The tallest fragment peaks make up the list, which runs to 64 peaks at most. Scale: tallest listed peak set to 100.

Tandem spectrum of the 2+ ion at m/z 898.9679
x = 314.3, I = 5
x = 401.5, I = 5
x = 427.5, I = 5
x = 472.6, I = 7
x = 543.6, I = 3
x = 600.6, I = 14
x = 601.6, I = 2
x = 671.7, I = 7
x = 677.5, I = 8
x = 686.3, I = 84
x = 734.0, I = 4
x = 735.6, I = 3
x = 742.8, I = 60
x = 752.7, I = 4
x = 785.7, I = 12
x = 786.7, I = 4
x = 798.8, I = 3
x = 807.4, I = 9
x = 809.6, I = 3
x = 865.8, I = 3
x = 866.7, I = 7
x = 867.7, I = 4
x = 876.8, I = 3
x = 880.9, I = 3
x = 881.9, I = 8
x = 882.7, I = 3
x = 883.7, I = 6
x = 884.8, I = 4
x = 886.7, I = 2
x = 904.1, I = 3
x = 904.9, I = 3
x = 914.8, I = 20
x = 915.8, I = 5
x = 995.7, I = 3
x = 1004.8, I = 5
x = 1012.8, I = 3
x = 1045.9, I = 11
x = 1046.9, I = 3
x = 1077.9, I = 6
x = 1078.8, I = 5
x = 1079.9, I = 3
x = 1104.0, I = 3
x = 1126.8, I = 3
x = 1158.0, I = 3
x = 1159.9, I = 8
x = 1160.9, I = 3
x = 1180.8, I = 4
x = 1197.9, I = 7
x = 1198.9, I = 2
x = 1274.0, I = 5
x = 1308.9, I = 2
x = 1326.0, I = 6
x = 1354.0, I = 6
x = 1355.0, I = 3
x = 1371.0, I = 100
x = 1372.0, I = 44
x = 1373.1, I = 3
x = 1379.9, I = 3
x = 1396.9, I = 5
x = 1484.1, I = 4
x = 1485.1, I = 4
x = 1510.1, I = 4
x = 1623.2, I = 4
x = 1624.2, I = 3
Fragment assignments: 314.3 b3, 401.5 y3, 427.5 b4, 472.6 y4, 543.6 y5, 600.6 y6, 601.6 y6 iso1, 671.7 y7, 686.3 y13^2+, 735.6 b7-NH3, 742.8 y14^2+, 752.7 b7, 785.7 y8, 786.7 y8 iso1, 807.4 y15^2+, 865.8 b8-H2O, 866.7 b8-NH3, 867.7 b8-NH3 iso1, 883.7 b8, 884.8 b8 iso1, 914.8 y9, 915.8 y9 iso1, 995.7 b9-NH3, 1012.8 b9, 1045.9 y10, 1046.9 y10 iso1, 1126.8 b10, 1159.9 y11, 1160.9 y11 iso1, 1180.8 b11-NH3, 1197.9 b11, 1198.9 b11 iso1, 1274.0 y12, 1308.9 b13-NH3, 1326.0 b13, 1354.0 y13-NH3, 1355.0 y13-NH3 iso1, 1371.0 y13, 1372.0 y13 iso1, 1379.9 b14-NH3, 1396.9 b14, 1484.1 y14, 1485.1 y14 iso1, 1510.1 b15, 1623.2 b16, 1624.2 b16 iso1
Hits: {"AIELPNNMENAGAALIR": 0.99}
Modified residues: none
Elemental formula: C76H129N23O25S
Calculated mass: 1795.9251 Da
Matched intensity: 88%
Cleavages seen: 15 of 16
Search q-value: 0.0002
Observed mass: 1795.921 Da
Residues whose order the peaks leave open: A1-I2

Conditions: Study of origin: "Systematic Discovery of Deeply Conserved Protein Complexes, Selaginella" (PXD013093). The analysed material came from Selaginella moellendorffii. Sample details: run type: fraction series; material: green tissue; extract: native protein extract, size exclusion chromatography; fraction: SEC fraction 23. Proteins were subjected to digestion with trypsin. MS used: Orbitrap Fusion Lumos. Fragment masses are of low resolution, good to about 0.5 m/z.